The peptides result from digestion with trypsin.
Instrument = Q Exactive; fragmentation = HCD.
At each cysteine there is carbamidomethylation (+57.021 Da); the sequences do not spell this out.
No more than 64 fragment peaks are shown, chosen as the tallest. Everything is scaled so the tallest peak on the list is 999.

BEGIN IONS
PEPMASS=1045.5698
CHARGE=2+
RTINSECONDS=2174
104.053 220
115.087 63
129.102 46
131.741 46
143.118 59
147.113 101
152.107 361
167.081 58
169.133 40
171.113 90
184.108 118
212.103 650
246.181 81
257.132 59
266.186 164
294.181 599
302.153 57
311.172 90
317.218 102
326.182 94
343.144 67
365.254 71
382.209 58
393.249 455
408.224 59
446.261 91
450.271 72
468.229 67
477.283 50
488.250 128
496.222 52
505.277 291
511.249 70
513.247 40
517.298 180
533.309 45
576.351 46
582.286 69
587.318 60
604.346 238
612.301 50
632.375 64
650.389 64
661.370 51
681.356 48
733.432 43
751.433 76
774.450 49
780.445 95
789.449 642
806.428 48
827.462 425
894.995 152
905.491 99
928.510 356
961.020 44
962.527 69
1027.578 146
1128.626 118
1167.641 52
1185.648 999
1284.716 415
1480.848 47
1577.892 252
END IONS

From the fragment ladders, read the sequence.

Precursor at m/z 1045.5698 and 2+, hence neutral mass 2089.125 Da.

We read the y series from the C-terminus, starting from water plus a proton (19.018):
y1 147.113: +128.095 = K
y2 246.181: +99.068 = V
y3 317.218: +71.037 = A
y4 446.261: +129.043 = E
y5 517.298: +71.037 = A
y(n) 827.462: +310.164 = an open gap
y(n) 928.510: +101.048 = T
y(n) 1027.578: +99.068 = V
y(n) 1128.626: +101.048 = T
y(n) 1185.648: +57.022 = G
y(n) 1284.716: +99.068 = V
y(n) 1480.848: +196.132 = a gap that may be P + V (this step gives no order)
y(n) 1577.892: +97.044 = P
Taking the last y ion from MH+ leaves 512.24 = an open gap

b ions, from the N-terminus, starting at a proton (1.007):
b2 171.113: +170.106 = a gap that may be A + V, or G + L/I (this step gives no order)
b3 302.153: +131.040 = M
b5 513.247: +211.094 = a gap that may be N + P (this step gives no order)
b(n) 806.428: +293.181 = an open gap
b(n) 905.491: +99.063 = V

These steps get as far as <gap 170.106>M<gap 211.094>P<gap 196.132>VGTVT<gap 310.164>AEAVK, leaving the gaps open.

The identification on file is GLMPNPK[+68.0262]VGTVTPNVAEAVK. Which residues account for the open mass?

- GL: calculated 170.106, observed 170.106
- PN: calculated 211.096, observed 211.094
- K[+68.0262]: calculated 196.121, observed 196.132
- PNV: calculated 310.164, observed 310.164
Total: 2089.124 Da calculated, 2089.125 Da from the precursor.

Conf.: almost certain, 99%
Peak identities: 147.113 [y1], 246.181 [y2], 317.218 [y3], 446.261 [y4], 517.298 [y5], 827.462 [y8], 928.510 [y9], 1027.578 [y10], 1128.626 [y11], 1185.648 [y12], 1284.716 [y13], 1480.848 [y14], 1577.892 [y15], 789.449 [y15++], 894.995 [y17++], 171.113 [b2], 302.153 [b3], 513.247 [b5], 806.428 [b7], 905.491 [b8], 129.102 [y1-H2O], 1167.641 [y12-H2O], 780.445 [y15-H2O++], 496.222 [b5-NH3], 143.118 [a2], 184.108 [int PN-CO], 212.103 [int PN], 266.186 [int PK[+68.0262]-CO], 294.181 [int PK[+68.0262]], 311.172 [int PNV], 343.144 [int MPN], 382.209 [int PNVA], 393.249 [int PK[+68.0262]V], 408.224 [int NPK[+68.0262]], 450.271 [int PK[+68.0262]VG], 505.277 [int PNPK[+68.0262]], 511.249 [int PNVAE], 582.286 [int PNVAEA], 604.346 [int PNPK[+68.0262]V], 650.389 [int PK[+68.0262]VGTV], 661.370 [int PNPK[+68.0262]VG], 104.053 [imm. M]